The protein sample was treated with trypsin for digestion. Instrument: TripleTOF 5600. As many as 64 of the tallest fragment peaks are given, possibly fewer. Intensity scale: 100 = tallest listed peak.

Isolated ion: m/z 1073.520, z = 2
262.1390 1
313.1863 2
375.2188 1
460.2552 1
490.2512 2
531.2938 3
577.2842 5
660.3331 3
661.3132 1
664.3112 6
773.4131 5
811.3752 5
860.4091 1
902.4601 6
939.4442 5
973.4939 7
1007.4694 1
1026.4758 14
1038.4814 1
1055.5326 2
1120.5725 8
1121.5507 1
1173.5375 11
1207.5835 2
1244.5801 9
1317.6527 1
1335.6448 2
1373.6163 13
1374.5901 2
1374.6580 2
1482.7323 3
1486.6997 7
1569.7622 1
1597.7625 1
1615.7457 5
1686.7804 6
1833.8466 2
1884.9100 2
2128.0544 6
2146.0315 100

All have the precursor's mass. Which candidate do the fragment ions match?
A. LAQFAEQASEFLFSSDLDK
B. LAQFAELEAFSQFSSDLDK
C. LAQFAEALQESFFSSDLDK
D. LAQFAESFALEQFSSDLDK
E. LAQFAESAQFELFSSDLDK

Candidate B.

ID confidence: 0.99
Interpreted peaks:
262.14: y2+
313.19: b3+
375.22: y3+
460.26: b4+
490.25: y4+
531.29: b5+
577.28: y5+
660.33: b6+
664.31: y6+
773.41: b7+
811.38: y7+
902.46: b8+
939.44: y8+
973.49: b9+
1026.48: y9+
1120.57: b10+
1173.54: y10+
1207.58: b11+
1244.58: y11+
1317.65: b12-H2O+
1335.64: b12+
1373.62: y12+
1482.73: b13+
1486.70: y13+
1569.76: b14+
1597.76: y14-H2O+
1615.75: y14+
1686.78: y15+
1833.85: y16+
1884.91: b17+
2146.03: precursor+